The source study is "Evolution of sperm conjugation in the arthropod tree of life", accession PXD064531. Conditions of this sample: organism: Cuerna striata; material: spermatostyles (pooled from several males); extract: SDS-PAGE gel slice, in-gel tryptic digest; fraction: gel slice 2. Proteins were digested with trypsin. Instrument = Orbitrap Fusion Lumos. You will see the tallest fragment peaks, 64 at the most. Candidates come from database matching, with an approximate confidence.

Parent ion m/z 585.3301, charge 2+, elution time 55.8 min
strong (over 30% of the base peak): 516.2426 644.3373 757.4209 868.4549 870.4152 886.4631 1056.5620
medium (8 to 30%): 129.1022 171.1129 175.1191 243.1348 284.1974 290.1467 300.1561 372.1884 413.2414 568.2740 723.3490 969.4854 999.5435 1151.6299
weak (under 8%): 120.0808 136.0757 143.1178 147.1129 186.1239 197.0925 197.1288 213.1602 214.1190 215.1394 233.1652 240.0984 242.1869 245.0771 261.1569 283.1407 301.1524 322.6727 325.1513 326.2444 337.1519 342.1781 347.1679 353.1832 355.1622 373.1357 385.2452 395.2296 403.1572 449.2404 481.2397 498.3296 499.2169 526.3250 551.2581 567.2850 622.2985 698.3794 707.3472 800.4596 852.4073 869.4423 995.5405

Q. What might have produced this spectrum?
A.
1) LGIELKPEDR	0.99

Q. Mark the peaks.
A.
| m/z | ion |
|---|---|
| 143.1178 | a(2) |
| 171.1129 | b(2) |
| 175.1191 | y(1) |
| 215.1394 | int(IE-CO) |
| 242.1869 | int(LK) |
| 243.1348 | int(IE) |
| 245.0771 | int(ED) |
| 284.1974 | b(3) |
| 290.1467 | y(2) |
| 300.1561 | int(GIE) |
| 322.6727 | y(5) 2+ |
| 385.2452 | a(4) |
| 395.2296 | b(4)-H2O |
| 413.2414 | b(4) |
| 498.3296 | a(5) |
| 499.2169 | y(4)-NH3 |
| 516.2426 | y(4) |
| 526.3250 | b(5) |
| 644.3373 | y(5) |
| 757.4209 | y(6) |
| 868.4549 | y(7)-H2O |
| 869.4423 | y(7)-NH3 |
| 886.4631 | y(7) |
| 995.5405 | b(9) |
| 999.5435 | y(8) |
| 1056.5620 | y(9) |